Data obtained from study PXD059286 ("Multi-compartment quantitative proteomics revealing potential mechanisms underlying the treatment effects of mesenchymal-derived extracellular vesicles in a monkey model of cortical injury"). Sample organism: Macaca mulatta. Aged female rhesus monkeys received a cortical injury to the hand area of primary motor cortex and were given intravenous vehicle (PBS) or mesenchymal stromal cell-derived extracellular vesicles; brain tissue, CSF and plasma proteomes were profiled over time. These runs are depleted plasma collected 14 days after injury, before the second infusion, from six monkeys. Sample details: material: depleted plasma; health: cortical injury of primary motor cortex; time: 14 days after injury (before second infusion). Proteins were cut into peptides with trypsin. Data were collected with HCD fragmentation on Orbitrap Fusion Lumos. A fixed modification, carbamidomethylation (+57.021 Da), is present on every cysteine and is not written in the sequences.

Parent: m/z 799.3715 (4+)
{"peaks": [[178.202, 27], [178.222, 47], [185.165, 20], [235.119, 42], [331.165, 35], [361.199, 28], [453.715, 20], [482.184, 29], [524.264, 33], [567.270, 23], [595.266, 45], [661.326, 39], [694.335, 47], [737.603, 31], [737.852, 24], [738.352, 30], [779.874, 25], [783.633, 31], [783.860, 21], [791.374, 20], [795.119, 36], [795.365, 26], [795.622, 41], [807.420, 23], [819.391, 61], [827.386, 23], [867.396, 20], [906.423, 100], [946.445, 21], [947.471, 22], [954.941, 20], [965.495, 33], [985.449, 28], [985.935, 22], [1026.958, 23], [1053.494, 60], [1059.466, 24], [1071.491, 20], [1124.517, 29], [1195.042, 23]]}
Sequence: CSPHLVLSALM(ox)SDNHGATYAFSGTHYWR (0.99)
Modified residues: oxidation on M11
Calculated monoisotopic mass: 3193.4498 Da
Mass error: +2.2 ppm
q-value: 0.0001
Measured neutral mass: 3193.457 Da
Order not shown by the fragments: C1-S2, P3-H4, S8-A9, L10-N14, H15-Y19, G23-T24, W27-R28
Peak assignments: 361.199 (y2); 524.264 (y3); 661.326 (y4); 331.165 (y4^2); 819.391 (y6); 906.423 (y7); 453.715 (y7^2); 1053.494 (y8); 1124.517 (y9); 827.386 (y14^2); 867.396 (y23^3); 737.603 (y26^4); 482.184 (b4); 595.266 (b5); 694.335 (b6); 807.420 (b7); 965.495 (b9); 1071.491 (b20^2); 947.471 (b9-H2O); 1026.958 (b19-H2O^2); 567.270 (a5); 795.119 (parent-NH3^4); 235.119 (PH internal); 737.852 (y26^4 13C); 795.365 (parent-NH3^4 13C); 795.622 (parent-NH3^4 13C2)